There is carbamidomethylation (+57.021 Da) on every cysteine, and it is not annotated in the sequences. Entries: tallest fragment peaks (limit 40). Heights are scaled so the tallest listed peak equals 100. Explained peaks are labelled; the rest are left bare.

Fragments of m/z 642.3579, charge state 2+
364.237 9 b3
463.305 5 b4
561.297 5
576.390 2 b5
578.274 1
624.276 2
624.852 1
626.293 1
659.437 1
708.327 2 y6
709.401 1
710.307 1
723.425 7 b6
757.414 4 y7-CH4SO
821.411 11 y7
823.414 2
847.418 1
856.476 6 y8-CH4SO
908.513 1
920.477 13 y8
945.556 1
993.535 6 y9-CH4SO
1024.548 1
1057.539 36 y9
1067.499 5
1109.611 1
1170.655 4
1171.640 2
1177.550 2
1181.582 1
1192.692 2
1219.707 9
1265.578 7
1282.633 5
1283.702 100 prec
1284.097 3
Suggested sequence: LLHVIM[Oxidation]PSTEK [very high, 99%]
Monoisotopic mass: 1282.6955 Da; Precursor error: +4.5 ppm; Share of listed intensity explained: 77%; Order taken from the database: P7-K11

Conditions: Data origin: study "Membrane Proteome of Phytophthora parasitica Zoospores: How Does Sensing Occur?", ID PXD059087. Biological source: Phytophthora nicotianae. Recorded for this sample: material: zoospore flagella membrane fraction; time: zoospore stage; medium: V8 liquid medium, then 2% water agar for 7 days, zoospores released in water; extract: membrane-enriched (Mem-PER), SDS-PAGE gel band in-gel tryptic digest. The enzyme used for digestion was trypsin. The spectra were recorded on timsTOF Pro.